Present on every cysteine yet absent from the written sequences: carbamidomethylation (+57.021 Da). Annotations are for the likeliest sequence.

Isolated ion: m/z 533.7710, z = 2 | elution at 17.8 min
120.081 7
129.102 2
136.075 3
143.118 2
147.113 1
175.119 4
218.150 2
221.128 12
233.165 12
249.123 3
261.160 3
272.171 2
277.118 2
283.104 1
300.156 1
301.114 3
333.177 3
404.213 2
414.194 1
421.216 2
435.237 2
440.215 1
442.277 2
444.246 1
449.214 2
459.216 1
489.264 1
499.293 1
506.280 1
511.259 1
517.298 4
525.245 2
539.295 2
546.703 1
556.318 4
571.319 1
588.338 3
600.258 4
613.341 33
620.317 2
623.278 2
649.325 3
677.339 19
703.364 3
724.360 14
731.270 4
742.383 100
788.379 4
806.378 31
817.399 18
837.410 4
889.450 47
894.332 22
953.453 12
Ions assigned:
| m/z | ion |
|---|---|
| 175.12 | y1 +R |
| 435.24 | y3 +LM[+15.9949] |
| 506.28 | y4 +A |
| 620.32 | y5 +N |
| 677.34 | y6 +G |
| 806.38 | y7 +E |
| 953.45 | y8 +F |
| 261.16 | b2 +IF |
| 442.28 | y4-CH4SO |
| 556.32 | y5-CH4SO |
| 613.34 | y6-CH4SO |
| 742.38 | y7-CH4SO |
| 788.38 | y7-H2O |
| 889.45 | y8-CH4SO |
| 233.17 | a2 |
| 283.10 | int(EGN-H2O) |
| 301.11 | int(EGN) |
| 120.08 | F immonium |
Sequences that fit: {"IFEGNALM[+15.9949]R": "99%"}
Molecular formula: C46H75N13O14S
Theoretical neutral mass: 1065.5277 Da
Precursor error: -0.3 ppm
Explained intensity: 68%
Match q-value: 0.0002
Measured neutral mass: 1065.527 Da

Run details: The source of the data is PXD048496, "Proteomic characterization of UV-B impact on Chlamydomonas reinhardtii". Origin (species): Chlamydomonas reinhardtii. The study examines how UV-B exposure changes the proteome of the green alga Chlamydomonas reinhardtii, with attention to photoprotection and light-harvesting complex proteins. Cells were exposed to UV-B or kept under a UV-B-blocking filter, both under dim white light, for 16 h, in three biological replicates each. Sample details: material: cells, membrane-enriched pellet; treatment: UV-B; time: 16 h; medium: High Salt Medium. Proteins were proteolysed with trypsin. Spectra from Q Exactive HF.